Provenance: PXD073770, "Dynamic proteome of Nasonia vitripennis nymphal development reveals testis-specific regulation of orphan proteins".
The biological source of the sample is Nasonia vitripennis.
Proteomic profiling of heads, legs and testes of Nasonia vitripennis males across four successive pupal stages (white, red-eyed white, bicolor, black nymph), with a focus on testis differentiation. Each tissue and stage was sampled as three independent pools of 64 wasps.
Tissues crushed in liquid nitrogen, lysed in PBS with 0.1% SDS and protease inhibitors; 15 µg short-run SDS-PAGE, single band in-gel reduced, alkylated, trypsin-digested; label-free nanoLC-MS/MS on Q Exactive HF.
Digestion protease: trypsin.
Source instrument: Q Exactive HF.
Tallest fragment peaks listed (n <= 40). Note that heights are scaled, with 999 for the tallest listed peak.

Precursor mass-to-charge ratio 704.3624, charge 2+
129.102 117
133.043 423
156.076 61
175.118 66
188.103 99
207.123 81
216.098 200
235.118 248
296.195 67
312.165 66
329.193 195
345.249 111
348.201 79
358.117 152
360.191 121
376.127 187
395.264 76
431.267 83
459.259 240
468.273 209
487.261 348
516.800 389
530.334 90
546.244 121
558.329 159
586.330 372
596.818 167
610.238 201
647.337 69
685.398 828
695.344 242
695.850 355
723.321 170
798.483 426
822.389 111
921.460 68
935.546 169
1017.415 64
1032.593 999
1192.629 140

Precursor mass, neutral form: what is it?
Taking the proton mass 1.00728 off the m/z and then multiplying by 2 gives 1406.710 Da.

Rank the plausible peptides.
NTC(+57.02)PHIVVGTPGR
How sure: near certain, 99%

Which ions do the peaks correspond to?
imm. C(cam)	133.043
y1	175.118
a2	188.103
int. PH-CO	207.123
b2	216.098
int. PH	235.118
y3-NH3	312.165
y3	329.193
int. PHI	348.201
b3-H2O	358.117
b3	376.127
y9^2	468.273
y5	487.261
y10^2	516.800
y6	586.330
y11^2	596.818
b5	610.238
y12^2	647.337
y7	685.398
parent-NH3^2	695.850
b6	723.321
y8	798.483
b7	822.389
b8	921.460
y9	935.546
y10	1032.593
y11	1192.629

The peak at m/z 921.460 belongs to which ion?
Identity of m/z 921.460: b8 - the first 8 residues (NTCPHIVV), charge 1+.